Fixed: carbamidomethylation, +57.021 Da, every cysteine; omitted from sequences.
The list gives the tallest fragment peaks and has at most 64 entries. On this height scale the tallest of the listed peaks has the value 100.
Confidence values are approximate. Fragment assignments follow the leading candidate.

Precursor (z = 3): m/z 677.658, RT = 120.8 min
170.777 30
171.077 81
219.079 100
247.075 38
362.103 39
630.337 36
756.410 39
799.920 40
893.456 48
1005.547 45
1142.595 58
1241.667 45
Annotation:
1005.55: y8
1142.60: y9 +H
1241.67: y10 +V
756.41: y13 2+ +NGV
799.92: y14 2+ +S
247.08: b2 +DM
362.10: b3 +D
219.08: a2
Likeliest peptide: DMDASNGVVHFIDDVIQR
Estimated confidence: good, 90%
Calculated mass: 2029.9527 Da
Share of listed intensity explained: 67%
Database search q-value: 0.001
Species: Ramazzottius varieornatus
Precursor neutral mass: 2029.952 Da

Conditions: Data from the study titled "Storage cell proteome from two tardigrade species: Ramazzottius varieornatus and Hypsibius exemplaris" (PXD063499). The study covers Ramazzottius varieornatus and Hypsibius exemplaris. Conditions of this sample: material: storage cells; treatment: starved 48 h. Proteins were cut into peptides with trypsin. MS/MS on Orbitrap Exploris 480, fragmentation by HCD.